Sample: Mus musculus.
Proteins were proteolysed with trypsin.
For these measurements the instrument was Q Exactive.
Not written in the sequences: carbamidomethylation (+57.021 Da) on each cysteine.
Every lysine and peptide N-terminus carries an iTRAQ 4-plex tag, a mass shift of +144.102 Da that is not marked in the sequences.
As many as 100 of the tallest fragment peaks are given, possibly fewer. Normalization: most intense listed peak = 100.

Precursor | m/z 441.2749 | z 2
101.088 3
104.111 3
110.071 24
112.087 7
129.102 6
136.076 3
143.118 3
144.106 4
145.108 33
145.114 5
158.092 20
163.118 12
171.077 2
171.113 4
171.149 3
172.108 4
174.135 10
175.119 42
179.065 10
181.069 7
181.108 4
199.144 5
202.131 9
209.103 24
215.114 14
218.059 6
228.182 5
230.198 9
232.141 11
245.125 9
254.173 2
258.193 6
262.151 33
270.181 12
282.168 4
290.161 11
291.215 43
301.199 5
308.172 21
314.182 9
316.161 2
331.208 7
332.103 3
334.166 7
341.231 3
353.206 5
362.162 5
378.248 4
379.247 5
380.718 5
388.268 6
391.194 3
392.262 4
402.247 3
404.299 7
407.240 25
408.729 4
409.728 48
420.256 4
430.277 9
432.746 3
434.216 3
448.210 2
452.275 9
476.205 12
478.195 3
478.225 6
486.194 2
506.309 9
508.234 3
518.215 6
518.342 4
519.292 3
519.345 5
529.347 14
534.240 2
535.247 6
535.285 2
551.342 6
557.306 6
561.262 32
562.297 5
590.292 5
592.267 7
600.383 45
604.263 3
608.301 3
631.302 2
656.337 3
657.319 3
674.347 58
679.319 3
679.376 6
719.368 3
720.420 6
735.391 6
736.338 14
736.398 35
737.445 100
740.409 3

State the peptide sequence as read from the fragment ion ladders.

From precursor m/z 441.2749 and charge 2+, the neutral mass comes to 880.535 Da.

y ions, from the C-terminus, starting at water plus a proton (19.018):
y1 175.119: +156.101 = R
y2 232.141: +57.022 = G
y3 331.208: +99.067 = V
y4 430.277: +99.069 = V
y5 529.347: +99.070 = V
y6 600.383: +71.036 = A
Subtract the last y ion from the whole peptide (MH+): 281.16 = H with the terminal +144.10

In the b series, reading runs from the N-terminus and begins at a proton (1.007):
b1 282.168: +281.161 = H with the terminal +144.10
b2 353.206: +71.038 = A
b3 452.275: +99.069 = V
b4 551.342: +99.067 = V
Last b ion to whole peptide (MH+, less water): 312.19 = a mass that would fit R + R

The spectrum matches HAVVVGR, whose calculated mass is 880.536 Da.

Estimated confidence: 0.99
Fragment ions:
110.071 H immonium
112.087 R-NH3 immonium
145.108 cleaved tag
158.092 y1-NH3
175.119 y1
215.114 y2-NH3
232.141 y2
254.173 a1
270.181 int(AVV)
282.168 b1
314.182 y3-NH3
331.208 y3
353.206 b2
430.277 y4
452.275 b3
529.347 y5
551.342 b4
600.383 y6